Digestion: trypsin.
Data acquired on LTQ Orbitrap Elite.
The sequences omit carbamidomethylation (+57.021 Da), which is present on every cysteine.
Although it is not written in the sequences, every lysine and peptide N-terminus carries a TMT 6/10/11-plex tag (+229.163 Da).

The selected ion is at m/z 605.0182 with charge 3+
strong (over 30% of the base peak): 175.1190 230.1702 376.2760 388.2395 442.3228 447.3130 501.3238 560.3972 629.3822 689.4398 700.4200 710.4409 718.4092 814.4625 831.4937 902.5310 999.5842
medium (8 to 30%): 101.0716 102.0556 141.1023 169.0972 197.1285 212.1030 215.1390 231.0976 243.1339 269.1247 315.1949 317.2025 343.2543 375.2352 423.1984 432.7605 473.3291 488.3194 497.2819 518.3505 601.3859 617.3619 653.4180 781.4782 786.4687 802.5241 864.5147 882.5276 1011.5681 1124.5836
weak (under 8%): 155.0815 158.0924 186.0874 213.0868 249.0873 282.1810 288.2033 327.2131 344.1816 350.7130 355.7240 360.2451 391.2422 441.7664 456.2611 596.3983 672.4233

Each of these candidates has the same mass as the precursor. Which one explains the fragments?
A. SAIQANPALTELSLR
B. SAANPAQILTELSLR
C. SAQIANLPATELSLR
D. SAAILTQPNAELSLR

A - SAIQANPALTELSLR. b and y ions matched to peaks: 15 for A, 9 for B, 12 for C and 7 for D.

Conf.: 99%
Labelled peaks: 101.0716 (imm. Q), 102.0556 (imm. E), 141.1023 (int. PA-CO), 158.0924 (y1-NH3), 169.0972 (int. PA), 175.1190 (y1), 186.0874 (int. AN), 197.1285 (int. LT-H2O), 212.1030 (int. NP), 213.0868 (int. TE-H2O), 215.1390 (int. LT), 230.1702 (whole tag), 231.0976 (int. TE), 243.1339 (int. EL), 282.1810 (int. PAL), 288.2033 (y2), 317.2025 (b1), 344.1816 (int. LTE), 360.2451 (a2), 375.2352 (y3), 388.2395 (b2), 473.3291 (a3), 488.3194 (y4), 501.3238 (b3), 601.3859 (a4), 617.3619 (y5), 629.3822 (b4), 672.4233 (a5), 700.4200 (b5), 718.4092 (y6), 786.4687 (a6), 814.4625 (b6), 831.4937 (y7), 902.5310 (y8), 999.5842 (y9)